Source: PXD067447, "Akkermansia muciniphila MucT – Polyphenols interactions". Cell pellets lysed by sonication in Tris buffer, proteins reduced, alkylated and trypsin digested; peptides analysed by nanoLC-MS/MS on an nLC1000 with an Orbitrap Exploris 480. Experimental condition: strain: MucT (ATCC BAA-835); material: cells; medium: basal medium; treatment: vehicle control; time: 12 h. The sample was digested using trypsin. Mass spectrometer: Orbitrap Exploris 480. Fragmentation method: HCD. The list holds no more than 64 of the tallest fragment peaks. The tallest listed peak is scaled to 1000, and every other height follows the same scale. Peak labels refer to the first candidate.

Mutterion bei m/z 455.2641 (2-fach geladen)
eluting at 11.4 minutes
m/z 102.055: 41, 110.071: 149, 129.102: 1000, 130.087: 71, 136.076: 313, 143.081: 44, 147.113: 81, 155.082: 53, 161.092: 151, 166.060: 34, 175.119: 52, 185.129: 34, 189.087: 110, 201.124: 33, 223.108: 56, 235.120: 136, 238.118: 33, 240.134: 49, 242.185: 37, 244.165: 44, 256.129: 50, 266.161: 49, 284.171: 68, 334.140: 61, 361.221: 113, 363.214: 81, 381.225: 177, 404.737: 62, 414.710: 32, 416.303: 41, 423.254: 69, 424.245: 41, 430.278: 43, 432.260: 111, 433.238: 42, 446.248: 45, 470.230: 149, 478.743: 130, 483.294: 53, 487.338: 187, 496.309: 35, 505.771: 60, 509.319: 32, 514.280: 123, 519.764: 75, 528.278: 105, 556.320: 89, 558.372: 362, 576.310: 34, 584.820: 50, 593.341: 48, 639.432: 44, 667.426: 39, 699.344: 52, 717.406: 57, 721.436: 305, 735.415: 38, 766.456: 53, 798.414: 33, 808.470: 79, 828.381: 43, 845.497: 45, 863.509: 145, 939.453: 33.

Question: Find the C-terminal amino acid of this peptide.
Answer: K = lysine.

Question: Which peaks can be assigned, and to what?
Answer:
y1	147.11
y3	416.30
y4	487.34
y5	558.37
y6	721.44
y6++	361.22
y7	808.47
y7++	404.74
b2	189.09
y1-H2O	129.10
y1-NH3	130.09
b3-H2O	334.14
a2	161.09
imm Y	136.08

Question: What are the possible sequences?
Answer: TSYAALRK (99%)